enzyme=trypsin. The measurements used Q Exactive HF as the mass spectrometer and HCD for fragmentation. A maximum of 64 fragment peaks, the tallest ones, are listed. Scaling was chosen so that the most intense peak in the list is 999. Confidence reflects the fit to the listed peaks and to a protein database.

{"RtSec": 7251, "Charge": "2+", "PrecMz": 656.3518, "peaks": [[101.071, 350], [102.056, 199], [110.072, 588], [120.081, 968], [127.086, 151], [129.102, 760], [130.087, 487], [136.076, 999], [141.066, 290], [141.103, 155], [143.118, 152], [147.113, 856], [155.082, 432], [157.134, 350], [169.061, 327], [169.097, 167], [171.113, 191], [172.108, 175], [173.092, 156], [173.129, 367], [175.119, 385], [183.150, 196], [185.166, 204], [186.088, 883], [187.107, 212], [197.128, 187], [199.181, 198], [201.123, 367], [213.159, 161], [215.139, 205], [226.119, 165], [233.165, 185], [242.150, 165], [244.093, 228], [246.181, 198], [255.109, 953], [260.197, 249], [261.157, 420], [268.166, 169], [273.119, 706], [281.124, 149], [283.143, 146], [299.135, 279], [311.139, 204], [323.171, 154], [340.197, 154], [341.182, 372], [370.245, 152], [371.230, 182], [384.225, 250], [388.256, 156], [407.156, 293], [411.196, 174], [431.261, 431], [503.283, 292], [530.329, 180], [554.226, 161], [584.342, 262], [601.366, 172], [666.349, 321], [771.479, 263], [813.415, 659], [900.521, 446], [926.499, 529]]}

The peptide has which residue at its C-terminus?
K = lysine.

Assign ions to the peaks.
147.113 (y1), 260.197 (y2), 388.256 (y3), 503.283 (y4), 666.349 (y5), 813.415 (y6), 926.499 (y7), 186.088 (b2), 273.119 (b3), 129.102 (y1-H2O), 130.087 (y1-NH3), 370.245 (y3-H2O), 371.230 (y3-NH3), 169.061 (b2-NH3), 255.109 (b3-H2O), 173.129 (internal-SL-CO), 201.123 (internal-SL), 242.150 (internal-QI), 244.093 (internal-DQ), 283.143 (internal-FY-CO), 311.139 (internal-FY), 407.156 (internal-YDQ), 554.226 (internal-FYDQ), 101.071 (imm. Q), 120.081 (imm. F), 136.076 (imm. Y)

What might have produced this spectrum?
ANSLLFYDQIK [99%]

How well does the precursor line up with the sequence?
Calculated m/z: 656.3508; error: +1.5 ppm.

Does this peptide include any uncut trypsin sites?
No site was missed.